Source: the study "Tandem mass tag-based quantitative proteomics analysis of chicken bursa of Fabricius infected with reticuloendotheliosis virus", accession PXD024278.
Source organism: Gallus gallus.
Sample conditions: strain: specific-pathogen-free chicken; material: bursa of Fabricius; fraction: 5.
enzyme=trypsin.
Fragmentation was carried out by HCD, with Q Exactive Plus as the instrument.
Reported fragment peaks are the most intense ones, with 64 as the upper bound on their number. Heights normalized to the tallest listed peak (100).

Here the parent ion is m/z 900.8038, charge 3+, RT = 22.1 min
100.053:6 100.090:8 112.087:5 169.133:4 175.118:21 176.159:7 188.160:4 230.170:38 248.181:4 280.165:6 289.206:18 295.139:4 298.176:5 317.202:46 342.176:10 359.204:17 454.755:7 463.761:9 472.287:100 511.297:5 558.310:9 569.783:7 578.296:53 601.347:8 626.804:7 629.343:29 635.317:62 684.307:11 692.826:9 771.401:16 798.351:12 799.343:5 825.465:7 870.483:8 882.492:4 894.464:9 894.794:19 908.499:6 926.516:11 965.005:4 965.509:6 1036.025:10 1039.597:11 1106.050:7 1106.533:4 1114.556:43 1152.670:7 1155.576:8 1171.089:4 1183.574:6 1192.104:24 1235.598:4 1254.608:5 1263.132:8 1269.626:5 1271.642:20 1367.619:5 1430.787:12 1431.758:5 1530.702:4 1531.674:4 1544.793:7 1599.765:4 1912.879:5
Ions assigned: no ion series assigned
Top candidate: none found